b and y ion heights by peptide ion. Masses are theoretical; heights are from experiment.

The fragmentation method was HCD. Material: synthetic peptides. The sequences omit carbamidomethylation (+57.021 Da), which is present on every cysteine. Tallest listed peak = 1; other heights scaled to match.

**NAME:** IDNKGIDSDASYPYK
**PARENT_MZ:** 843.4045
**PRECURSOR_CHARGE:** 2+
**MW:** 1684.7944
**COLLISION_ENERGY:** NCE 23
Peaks
843.388: 1.00 y7
843.421: 1.00 b8
729.349: 0.06 y13++
407.229: 0.03 y3
1215.553: 0.03 y11
1045.447: 0.02 y9
930.420: 0.01 y8
786.862: 0.01 y14++
756.389: 0.01 b7
641.362: 0.01 b6
1279.580: 0.01 b12
672.328: 0.01 y12++
728.361: 0.01 y6
471.256: 0.01 b4
1158.531: 0.01 y10
528.278: 0.01 b5
343.161: 0.01 b3
958.448: 0.01 b9
570.292: 0.01 y4
147.113: 0.01 y1
1116.517: 0.01 b11
229.118: 0.01 b2
657.324: 0.01 y5
310.176: 0.01 y2
1029.485: 0.01 b10
1343.648: 0.01 y12
1539.696: 0.01 b14
770.352: 0.01 b14++
688.820: 0.01 b13++

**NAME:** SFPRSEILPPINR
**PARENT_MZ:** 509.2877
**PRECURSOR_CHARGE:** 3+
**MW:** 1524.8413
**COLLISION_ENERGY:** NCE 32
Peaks
596.352: 1.00 y5
298.679: 0.64 y5++
646.378: 0.59 y11++
817.420: 0.58 b7
499.299: 0.56 y4
704.336: 0.40 b6
930.504: 0.28 b8
175.119: 0.13 y1
235.108: 0.09 b2
250.153: 0.07 y4++
709.436: 0.05 y6
402.246: 0.04 y3
289.162: 0.02 y2

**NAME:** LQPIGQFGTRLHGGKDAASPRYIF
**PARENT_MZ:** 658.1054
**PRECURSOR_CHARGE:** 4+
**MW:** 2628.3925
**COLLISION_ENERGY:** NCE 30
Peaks
796.757: 1.00 y22+++
242.150: 0.24 b2
726.712: 0.13 y20+++
1089.564: 0.09 y20++
166.086: 0.09 y1
764.406: 0.06 y21+++
924.494: 0.04 y8
924.497: 0.04 b18++
782.420: 0.03 y6
997.024: 0.03 y18++
923.490: 0.02 y17++
1039.521: 0.02 y9
695.388: 0.02 y5
641.333: 0.02 y12++
853.457: 0.02 y7
853.460: 0.02 b16++
709.862: 0.02 y13++
665.018: 0.01 y18+++
1146.106: 0.01 y21++
1061.053: 0.01 y19++
584.311: 0.01 y10++
707.704: 0.01 y19+++
569.309: 0.01 b16+++
1281.659: 0.01 y12
615.995: 0.01 y17+++
616.667: 0.01 b18+++
549.806: 0.01 b10++

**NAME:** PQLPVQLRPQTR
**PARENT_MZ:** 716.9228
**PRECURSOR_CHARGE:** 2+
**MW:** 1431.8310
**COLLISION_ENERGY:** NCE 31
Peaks
226.119: 1.00 b2
339.203: 0.46 b3
175.119: 0.40 y1
501.278: 0.33 y4
547.825: 0.33 y9++
1094.643: 0.21 y9
604.367: 0.18 y10++
668.396: 0.16 y11++
932.568: 0.13 b8
1258.727: 0.09 b11
1207.727: 0.06 y10
535.324: 0.05 b5
776.466: 0.03 b7

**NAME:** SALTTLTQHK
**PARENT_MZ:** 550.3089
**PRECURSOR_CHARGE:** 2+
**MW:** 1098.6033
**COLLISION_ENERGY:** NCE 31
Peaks
828.457: 1.00 y7
727.410: 0.85 y6
159.076: 0.61 b2
471.274: 0.43 y8++
272.160: 0.39 b3
513.278: 0.37 y4
626.362: 0.32 y5
147.113: 0.31 y1
941.541: 0.30 y8
284.172: 0.29 y2
414.732: 0.29 y7++
373.208: 0.19 b4
412.230: 0.09 y3
364.208: 0.08 y6++
506.793: 0.07 y9++

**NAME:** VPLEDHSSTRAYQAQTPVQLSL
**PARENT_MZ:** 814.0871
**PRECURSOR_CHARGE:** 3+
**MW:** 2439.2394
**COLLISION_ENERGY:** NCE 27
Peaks
892.932: 1.00 b16++
1055.022: 0.87 b19++
990.992: 0.54 b18++
842.408: 0.38 b15++
219.134: 0.37 y2
1111.564: 0.23 b20++
778.373: 0.14 b7
778.379: 0.14 b14++
332.218: 0.11 y3
742.860: 0.09 b13++
197.128: 0.08 b2
656.398: 0.08 y6
460.277: 0.07 y4
941.458: 0.06 b17++
132.102: 0.06 y1
691.341: 0.03 b6
554.282: 0.03 b5
110.071: 0.02 imm. H

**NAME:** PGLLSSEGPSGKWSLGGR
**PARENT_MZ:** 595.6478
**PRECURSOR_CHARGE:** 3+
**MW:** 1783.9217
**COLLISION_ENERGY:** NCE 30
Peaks
702.847: 1.00 y14++
844.442: 0.64 y17++
759.389: 0.61 y15++
268.166: 0.50 b3
155.081: 0.38 b2
551.294: 0.36 y11++
675.357: 0.34 y6
659.331: 0.24 y13++
489.278: 0.21 y5
815.931: 0.19 y16++
381.250: 0.10 b4
522.783: 0.10 y10++
615.815: 0.09 y12++
175.119: 0.08 y1
289.162: 0.07 y3
860.474: 0.07 y8
402.246: 0.07 y4
1044.558: 0.07 y10
1101.580: 0.07 y11
1230.623: 0.03 y12
468.282: 0.03 b5

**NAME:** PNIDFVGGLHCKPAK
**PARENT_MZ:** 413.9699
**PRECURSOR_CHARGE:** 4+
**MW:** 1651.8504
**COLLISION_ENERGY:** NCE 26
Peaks
484.261: 1.00 y9++
587.282: 0.27 b5
440.214: 0.19 b4
533.795: 0.11 y10++
370.697: 0.08 y6++
212.103: 0.08 b2
325.187: 0.07 b3
147.113: 0.06 y1
315.203: 0.05 y3
455.750: 0.05 y8++
603.328: 0.04 y5
323.176: 0.03 y9+++
740.387: 0.03 y6
405.222: 0.03 y11+++
427.239: 0.02 y7++
356.199: 0.02 y10+++
443.298: 0.01 y4
218.150: 0.01 y2
607.329: 0.01 y11++
304.169: 0.01 y8+++

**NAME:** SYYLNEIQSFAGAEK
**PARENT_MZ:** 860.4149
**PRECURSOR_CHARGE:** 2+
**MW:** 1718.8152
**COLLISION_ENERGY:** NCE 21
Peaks
1193.580: 1.00 y11
735.367: 0.82 y13++
837.410: 0.81 y8
414.166: 0.79 b3
950.494: 0.68 y9
709.352: 0.65 y7
475.251: 0.45 y5
1306.664: 0.43 y12
1079.537: 0.41 y10
404.214: 0.39 y4
251.103: 0.31 b2
770.336: 0.30 b6
622.320: 0.30 y6
527.250: 0.28 b4
883.420: 0.17 b7
653.836: 0.15 y12++
1469.727: 0.14 y13
276.155: 0.14 y2
1011.478: 0.14 b8
1245.579: 0.11 b10
641.293: 0.11 b5
1098.510: 0.10 b9
147.113: 0.09 y1
1316.616: 0.09 b11
347.193: 0.05 y3
1573.717: 0.05 b14
1444.674: 0.04 b13
597.293: 0.04 y11++
816.899: 0.03 y14++
1373.637: 0.02 b12

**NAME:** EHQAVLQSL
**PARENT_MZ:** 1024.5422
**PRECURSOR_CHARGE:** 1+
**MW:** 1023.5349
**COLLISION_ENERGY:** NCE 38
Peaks
267.109: 1.00 b2
395.167: 0.91 b3
466.204: 0.56 b4
565.273: 0.23 b5
678.357: 0.04 b6

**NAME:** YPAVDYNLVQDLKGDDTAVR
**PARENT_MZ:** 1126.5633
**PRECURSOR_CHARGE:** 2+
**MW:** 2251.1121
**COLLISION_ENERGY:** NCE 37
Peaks
261.123: 1.00 b2
446.272: 0.91 y4
332.160: 0.79 b3
974.527: 0.71 y9
733.348: 0.52 y7
561.299: 0.50 y5
1217.612: 0.49 y11
1316.680: 0.44 y12
546.256: 0.41 b5
175.119: 0.39 y1
1429.765: 0.30 y13
431.229: 0.29 b4
1089.553: 0.28 y10
861.442: 0.25 y8
1543.807: 0.18 y14
1821.898: 0.14 y16
936.446: 0.12 b8
709.319: 0.10 b6
676.326: 0.09 y6
823.362: 0.09 b7

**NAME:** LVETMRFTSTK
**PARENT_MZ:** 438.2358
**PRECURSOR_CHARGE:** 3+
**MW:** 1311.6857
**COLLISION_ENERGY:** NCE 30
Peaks
550.774: 1.00 y9++
600.308: 0.56 y10++
147.113: 0.22 y1
486.253: 0.20 y8++
213.160: 0.11 b2
248.160: 0.09 y2
971.498: 0.08 y8
335.193: 0.06 y3
870.450: 0.04 y7
583.309: 0.03 y5
436.240: 0.03 y4
435.729: 0.02 y7++
739.410: 0.02 y6
1100.541: 0.02 y9

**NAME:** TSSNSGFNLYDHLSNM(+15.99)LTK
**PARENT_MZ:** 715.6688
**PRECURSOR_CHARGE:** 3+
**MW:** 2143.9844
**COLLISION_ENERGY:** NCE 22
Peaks
978.960: 1.00 y17++
834.906: 0.47 y14++
878.422: 0.39 y15++
935.444: 0.36 y16++
189.087: 0.27 b2
732.861: 0.11 y12++
806.395: 0.11 y13++
1022.476: 0.11 y18++
709.355: 0.08 y6
390.162: 0.04 b4
619.298: 0.04 y10++
675.840: 0.03 y11++
477.194: 0.02 b5
537.766: 0.02 y9++
147.113: 0.02 y1

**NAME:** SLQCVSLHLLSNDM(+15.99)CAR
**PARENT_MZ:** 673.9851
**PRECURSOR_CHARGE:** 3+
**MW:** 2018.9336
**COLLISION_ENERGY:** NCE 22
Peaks
846.387: 1.00 y14++
910.416: 0.92 y15++
201.123: 0.42 b2
716.837: 0.39 y12++
869.324: 0.33 y7
766.371: 0.26 y13++
329.182: 0.18 b3
982.408: 0.17 y8
519.774: 0.15 b9++
576.316: 0.13 b10++
463.232: 0.11 b8++
616.779: 0.10 y10++
175.119: 0.09 y1
435.166: 0.09 y7++
673.321: 0.09 y11++
588.281: 0.08 b5
782.292: 0.08 y6
1038.540: 0.07 b9
489.213: 0.07 b4
391.650: 0.05 y6++
553.222: 0.05 y4
1151.624: 0.05 b10
925.456: 0.04 b8
619.832: 0.04 b11++
277.115: 0.03 y4++
675.313: 0.03 b6
734.367: 0.03 b13++
491.708: 0.03 y8++
406.187: 0.02 y3